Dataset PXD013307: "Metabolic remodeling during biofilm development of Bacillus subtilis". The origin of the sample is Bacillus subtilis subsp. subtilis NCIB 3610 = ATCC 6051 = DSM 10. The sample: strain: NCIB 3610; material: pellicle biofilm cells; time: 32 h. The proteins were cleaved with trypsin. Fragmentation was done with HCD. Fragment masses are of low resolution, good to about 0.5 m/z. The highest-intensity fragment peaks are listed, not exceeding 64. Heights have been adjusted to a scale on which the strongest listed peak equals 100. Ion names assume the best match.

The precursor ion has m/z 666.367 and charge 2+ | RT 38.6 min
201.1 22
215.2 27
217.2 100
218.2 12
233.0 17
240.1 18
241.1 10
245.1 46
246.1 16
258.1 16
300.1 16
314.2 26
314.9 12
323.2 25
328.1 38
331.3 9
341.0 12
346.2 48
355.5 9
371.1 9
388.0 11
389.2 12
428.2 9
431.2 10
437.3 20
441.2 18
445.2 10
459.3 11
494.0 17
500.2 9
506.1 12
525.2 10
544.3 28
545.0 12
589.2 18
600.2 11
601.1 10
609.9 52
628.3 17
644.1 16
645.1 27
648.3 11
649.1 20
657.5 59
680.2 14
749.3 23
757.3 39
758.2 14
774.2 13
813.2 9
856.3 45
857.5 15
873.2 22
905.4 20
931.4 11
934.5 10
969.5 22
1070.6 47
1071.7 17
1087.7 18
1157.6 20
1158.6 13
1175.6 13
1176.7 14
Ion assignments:
ion	m/z
y(2) +RR	331.3
y(5) +EQW	774.2
y(6) +V	873.2
y(6) 2+	437.3
y(8) +TL	1087.7
y(8) 2+	544.3
y(9) 2+ +M	609.9
b(2) +IM	245.1
b(3) +T	346.2
b(4) +L	459.3
b(9)	1157.6
y(2)-NH3	314.2
y(3)-NH3	500.2
y(4)-NH3	628.3
y(5)-NH3	757.3
y(7)-NH3	969.5
b(3)-H2O	328.1
b(4)-H2O	441.2
a(2)	217.2
a(4)	431.2
prec-H2O 2+	657.5
y(5)-NH3 iso1	758.2
b(9) iso1	1158.6
Sequence: IMTLVEQWRR
Est. probability: 0.99
Share of listed intensity explained: 49%
Backbone bonds with an ion: 7 of 9
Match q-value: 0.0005
Species: Bacillus subtilis
Order not shown by the fragments: E6-W8